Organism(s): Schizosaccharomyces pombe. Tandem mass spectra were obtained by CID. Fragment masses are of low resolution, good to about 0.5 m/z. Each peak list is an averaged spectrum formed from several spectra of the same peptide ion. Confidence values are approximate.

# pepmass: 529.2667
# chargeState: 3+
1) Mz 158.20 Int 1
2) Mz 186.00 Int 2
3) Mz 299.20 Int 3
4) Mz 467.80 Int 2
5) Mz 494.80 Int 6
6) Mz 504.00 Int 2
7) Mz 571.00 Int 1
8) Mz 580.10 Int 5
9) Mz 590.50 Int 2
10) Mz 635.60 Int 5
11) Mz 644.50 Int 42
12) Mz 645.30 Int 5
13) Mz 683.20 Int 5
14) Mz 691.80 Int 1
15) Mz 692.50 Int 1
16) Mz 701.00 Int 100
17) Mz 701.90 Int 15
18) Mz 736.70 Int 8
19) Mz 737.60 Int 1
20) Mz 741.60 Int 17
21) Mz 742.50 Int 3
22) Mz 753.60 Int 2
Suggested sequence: NALEEYIYDTRAK
Probability correct: 99%
PTMs: none
Calculated mass: 1584.7784 Da
Assignments: 299.20 (b3), 467.80 (y11+++), 580.10 (y9++), 635.60 (y10-H2O++), 644.50 (y10++), 701.00 (y11++), 736.70 (y12++)